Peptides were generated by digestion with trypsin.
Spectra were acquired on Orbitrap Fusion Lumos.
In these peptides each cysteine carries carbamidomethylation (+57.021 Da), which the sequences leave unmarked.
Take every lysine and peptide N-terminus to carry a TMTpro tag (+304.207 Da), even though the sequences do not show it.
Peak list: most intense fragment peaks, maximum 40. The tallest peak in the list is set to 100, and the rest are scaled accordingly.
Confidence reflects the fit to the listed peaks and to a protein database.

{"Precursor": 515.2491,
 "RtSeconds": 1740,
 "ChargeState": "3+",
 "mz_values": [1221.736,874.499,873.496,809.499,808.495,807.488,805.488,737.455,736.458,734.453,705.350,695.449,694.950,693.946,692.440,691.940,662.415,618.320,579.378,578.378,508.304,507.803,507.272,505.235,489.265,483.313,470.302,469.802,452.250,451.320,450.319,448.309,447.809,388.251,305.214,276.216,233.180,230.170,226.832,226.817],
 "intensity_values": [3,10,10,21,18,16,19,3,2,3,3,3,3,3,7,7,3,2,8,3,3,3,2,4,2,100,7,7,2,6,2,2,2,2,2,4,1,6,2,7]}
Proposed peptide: DSM[Oxidation]GQSLSGGER
Estimated confidence: 90%
Could also be: none
PTMs: oxidation on M3
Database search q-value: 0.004
Order taken from the database: D1-S2, M3-Q5, S8-R12
Assignments: 305.214 whole tag; 489.265 b2-H2O; 505.235 y5; 507.272 b2; 618.320 y6; 705.350 y7